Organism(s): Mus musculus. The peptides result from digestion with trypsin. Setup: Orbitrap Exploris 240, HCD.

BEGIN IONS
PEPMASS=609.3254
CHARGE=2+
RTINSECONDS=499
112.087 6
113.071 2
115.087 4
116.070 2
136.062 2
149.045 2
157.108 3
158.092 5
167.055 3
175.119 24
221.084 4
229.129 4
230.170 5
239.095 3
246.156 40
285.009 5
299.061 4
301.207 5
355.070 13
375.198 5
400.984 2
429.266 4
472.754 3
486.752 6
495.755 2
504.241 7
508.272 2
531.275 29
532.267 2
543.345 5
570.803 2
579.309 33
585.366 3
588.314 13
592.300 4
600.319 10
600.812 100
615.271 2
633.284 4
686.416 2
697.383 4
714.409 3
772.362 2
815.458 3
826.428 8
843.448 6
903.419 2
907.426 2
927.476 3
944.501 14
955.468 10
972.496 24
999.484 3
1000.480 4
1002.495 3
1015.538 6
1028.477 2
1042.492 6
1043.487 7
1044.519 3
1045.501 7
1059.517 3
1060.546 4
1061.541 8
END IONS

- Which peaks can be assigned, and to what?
  600.812: p-NH3++; 246.156: y2; 972.496: b6; 175.119: y1; 944.501: a6; 955.468: b6-NH3; 600.319: p-H2O++; 826.428: b5-NH3; 504.241: y4; 112.087: R-NH3 immonium; 843.448: b5; 486.752: b6++; 230.170: tag ion; 375.198: y3; 301.207: b1; 158.092: y1-NH3; 429.266: b2; 633.284: y5; 697.383: b4-NH3; 229.129: y2-NH3; 157.108: y1-H2O; 815.458: a5; 585.366: b3; 714.409: b4; 686.416: a4; 615.271: y5-H2O; 772.362: y6-NH3

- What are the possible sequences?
  1. (+229.16)-AQREEEAR: 99%

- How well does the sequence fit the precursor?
  Since the calculated m/z is 609.3254, the error works out to 0.0 ppm.